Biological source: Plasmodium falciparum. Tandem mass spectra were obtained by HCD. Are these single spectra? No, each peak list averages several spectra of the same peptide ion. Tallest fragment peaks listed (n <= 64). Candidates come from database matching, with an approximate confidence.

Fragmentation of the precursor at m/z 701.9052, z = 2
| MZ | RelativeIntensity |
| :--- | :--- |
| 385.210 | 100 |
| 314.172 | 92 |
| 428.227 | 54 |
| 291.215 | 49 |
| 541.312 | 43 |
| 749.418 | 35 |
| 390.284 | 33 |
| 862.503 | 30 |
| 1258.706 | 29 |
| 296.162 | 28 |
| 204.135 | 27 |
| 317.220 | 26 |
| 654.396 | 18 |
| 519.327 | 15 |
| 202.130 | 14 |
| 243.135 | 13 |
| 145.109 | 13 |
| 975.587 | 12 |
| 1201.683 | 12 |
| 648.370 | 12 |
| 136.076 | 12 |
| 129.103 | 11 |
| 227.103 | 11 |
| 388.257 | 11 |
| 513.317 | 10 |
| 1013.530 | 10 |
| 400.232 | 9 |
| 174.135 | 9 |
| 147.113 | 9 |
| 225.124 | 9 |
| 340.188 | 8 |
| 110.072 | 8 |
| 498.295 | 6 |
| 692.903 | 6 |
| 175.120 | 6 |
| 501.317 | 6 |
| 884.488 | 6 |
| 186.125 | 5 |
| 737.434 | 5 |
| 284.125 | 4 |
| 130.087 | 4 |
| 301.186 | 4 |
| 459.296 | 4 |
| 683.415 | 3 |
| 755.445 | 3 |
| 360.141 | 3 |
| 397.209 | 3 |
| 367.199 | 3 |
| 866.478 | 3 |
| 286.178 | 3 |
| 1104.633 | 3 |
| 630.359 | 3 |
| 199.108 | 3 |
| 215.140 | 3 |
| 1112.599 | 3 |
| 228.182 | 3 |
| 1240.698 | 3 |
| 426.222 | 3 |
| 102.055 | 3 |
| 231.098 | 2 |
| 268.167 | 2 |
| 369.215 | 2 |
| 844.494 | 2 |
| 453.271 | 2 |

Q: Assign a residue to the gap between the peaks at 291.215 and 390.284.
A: The residue matching the gap of 99.069 is valine (V), residue mass 99.068.

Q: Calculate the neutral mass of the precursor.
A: 1401.796 Da, which is the difference m/z − 1.00728 multiplied by 2.

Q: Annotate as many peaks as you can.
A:
291.215	y1
390.284	y2
519.327	y3
648.370	y4
749.418	y5
862.503	y6
975.587	y7
1104.633	y8
1201.683	y9
202.130	b1
428.227	b3
541.312	b4
654.396	b5
755.445	b6
884.488	b7
1013.530	b8
1112.599	b9
501.317	y3-H2O
630.359	y4-H2O
844.494	y6-H2O
737.434	b6-H2O
866.478	b7-H2O
174.135	a1
400.232	a3
513.317	a4
692.903	p-H2O^2
199.108	int PE-CO
215.140	int IT
225.124	int EI-H2O
227.103	int PE
231.098	int TE
243.135	int EI
340.188	int PEI
360.141	int TEE
453.271	int PEII
102.055	imm. E
145.109	intact tag

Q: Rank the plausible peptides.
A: (+144.10)-GPEIITEEVK(+144.10)
Confidence: confident

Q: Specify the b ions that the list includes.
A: b1, b3, b4, b5, b6, b7, b8 and b9.